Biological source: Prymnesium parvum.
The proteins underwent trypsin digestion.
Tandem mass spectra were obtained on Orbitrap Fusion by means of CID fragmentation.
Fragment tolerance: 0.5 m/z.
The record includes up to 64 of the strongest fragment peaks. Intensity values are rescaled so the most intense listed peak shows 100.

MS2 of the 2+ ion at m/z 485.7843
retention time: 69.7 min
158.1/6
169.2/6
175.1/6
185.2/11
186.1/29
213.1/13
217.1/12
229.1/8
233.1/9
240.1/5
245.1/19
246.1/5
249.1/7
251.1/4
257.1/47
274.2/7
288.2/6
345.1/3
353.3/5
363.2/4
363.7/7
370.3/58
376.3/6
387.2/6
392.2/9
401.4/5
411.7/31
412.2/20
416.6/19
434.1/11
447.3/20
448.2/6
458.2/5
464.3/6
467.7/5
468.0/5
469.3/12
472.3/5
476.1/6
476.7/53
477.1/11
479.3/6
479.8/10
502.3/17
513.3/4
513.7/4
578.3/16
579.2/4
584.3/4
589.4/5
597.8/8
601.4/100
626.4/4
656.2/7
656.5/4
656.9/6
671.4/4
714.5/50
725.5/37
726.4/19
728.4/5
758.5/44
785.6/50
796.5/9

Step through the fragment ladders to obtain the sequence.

With a charge of 2+, the precursor at m/z 485.7843 amounts to 969.554 Da as a neutral molecule.

With water plus a proton (19.018) as the starting point, the y ladder from the C-terminus reads:
y1 175.1: +156.1 = R
y2 274.2: +99.1 = V
y3 387.2: +113.0 = L/I
y4 502.3: +115.1 = D
y5 601.4: +99.1 = V
y6 714.5: +113.1 = L/I
y7 785.6: +71.1 = A
Going from the last y ion to the whole peptide (MH+): 185.0 = a gap that fits A + N, or G + K/Q (order open)

Series: b; read from: N-terminus; start: a proton (1.007):
b2 186.1: +185.1 = a gap that fits A + N, or G + K/Q (order open)
b3 257.1: +71.0 = A
b4 370.3: +113.2 = L/I
b5 469.3: +99.0 = V
b6 584.3: +115.0 = D
b8 796.5: +212.2 = a gap that fits D + P, or L/I + V (order open)
Spacing between the final b ion and MH+ minus water: 156.1 = R

Result: [185.1 Da]ALVDLVR, incomplete where a mass is shown. Any L could be I.

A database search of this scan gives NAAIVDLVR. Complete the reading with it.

185.1: NA, 185.080 by calculation
The peptide's calculated mass is 969.561 Da.

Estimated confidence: firm
Fragment matches: y5 (601.4) | b4 (370.3) | prec-H2O++ (476.7) | y7 (785.6) | y6 (714.5) | b3 (257.1) | b2 (186.1) | y4 (502.3) | b5 (469.3) | b8 (796.5) | y2 (274.2) | y3 (387.2) | b2-NH3 (169.2) | y1 (175.1) | b4-NH3 (353.3) | b3-NH3 (240.1) | b6 (584.3)